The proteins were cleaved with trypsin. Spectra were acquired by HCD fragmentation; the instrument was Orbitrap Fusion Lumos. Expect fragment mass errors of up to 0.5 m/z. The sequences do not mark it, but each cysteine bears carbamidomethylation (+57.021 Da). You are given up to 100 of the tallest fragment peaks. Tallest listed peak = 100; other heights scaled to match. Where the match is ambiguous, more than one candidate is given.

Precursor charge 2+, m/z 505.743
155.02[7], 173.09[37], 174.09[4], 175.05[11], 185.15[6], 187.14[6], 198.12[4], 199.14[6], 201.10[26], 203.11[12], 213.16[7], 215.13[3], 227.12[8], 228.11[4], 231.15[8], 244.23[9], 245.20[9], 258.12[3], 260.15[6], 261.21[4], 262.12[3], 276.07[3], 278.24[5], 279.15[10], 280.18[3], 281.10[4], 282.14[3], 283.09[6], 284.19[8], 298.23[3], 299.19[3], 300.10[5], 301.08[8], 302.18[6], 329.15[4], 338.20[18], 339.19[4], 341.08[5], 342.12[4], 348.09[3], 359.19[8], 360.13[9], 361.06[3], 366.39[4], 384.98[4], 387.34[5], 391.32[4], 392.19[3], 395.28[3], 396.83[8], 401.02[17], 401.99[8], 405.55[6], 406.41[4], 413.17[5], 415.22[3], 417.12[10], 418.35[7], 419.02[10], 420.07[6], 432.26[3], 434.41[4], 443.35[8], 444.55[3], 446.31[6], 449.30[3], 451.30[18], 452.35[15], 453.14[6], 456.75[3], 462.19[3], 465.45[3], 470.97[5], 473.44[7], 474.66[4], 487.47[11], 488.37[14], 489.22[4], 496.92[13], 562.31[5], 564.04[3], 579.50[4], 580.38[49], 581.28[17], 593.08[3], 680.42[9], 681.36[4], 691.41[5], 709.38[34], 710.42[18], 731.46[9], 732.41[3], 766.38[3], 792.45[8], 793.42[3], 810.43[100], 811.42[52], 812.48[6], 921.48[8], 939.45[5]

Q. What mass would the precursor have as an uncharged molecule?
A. The m/z less the proton mass (1.00728), all multiplied by 2, is 1009.471 Da.

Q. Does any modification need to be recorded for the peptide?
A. No, nothing to report.

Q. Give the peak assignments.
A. 175.05 y1; 338.20 y2; 451.30 y3; 580.38 y4; 709.38 y5; 810.43 y6; 939.45 y7; 201.10 b2; 562.31 y4-H2O; 691.41 y5-H2O; 792.45 y6-H2O; 396.83 y6-H2O^2; 921.48 y7-H2O; 284.19 b3-H2O; 413.17 b4-H2O; 173.09 a2; 496.92 prec-H2O^2; 581.28 y4 13C; 710.42 y5 13C; 811.42 y6 13C

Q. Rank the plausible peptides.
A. AETEEIYR
Reliability: 99%

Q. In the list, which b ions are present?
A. b2.